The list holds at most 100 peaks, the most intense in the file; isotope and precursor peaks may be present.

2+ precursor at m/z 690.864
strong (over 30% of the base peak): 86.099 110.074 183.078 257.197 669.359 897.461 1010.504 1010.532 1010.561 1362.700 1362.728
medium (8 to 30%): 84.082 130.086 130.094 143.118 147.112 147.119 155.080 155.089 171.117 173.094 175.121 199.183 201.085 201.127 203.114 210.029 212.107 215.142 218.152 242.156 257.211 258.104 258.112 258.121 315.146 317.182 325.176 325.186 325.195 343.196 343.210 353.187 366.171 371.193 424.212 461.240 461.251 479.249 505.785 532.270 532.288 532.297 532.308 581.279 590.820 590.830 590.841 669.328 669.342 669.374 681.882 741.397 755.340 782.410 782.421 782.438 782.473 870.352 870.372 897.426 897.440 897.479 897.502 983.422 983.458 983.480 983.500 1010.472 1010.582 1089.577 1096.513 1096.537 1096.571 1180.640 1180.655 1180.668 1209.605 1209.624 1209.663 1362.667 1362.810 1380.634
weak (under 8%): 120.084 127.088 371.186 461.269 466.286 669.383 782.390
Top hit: EAGLLDLHAGWAK, weak; EAGLIDLHAGWAK, weak
Leucine and isoleucine cannot be told apart here.
Measured neutral mass: 1379.713 Da
Fragment annotation (top candidate): {"84.08": "immonium K-NH3", "86.10": "immonium L/I", "110.07": "immonium H", "130.09": "y1-NH3", "147.11": "y1", "173.09": "a2", "183.08": "b2-H2O", "201.09": "b2", "201.13": "y2-NH3", "218.15": "y2", "258.11": "b3", "315.15": "internal AGW", "343.20": "a4", "353.19": "b4-H2O", "371.19": "b4", "461.25": "y4", "532.29": "y5", "590.83": "y11 2+", "669.34": "y6", "782.44": "y7", "897.46": "y8", "1010.53": "y9", "1180.64": "y11"}

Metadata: organism=Streptomyces globisporus. The sample: material: mycelium; setting: rhizosphere isolate of wild medicinal plants; medium: ISP-4 broth; time: 3 days growth; extract: intracellular proteins, tryptic digest. Cleavage enzyme: trypsin. Data were collected on TripleTOF 5600.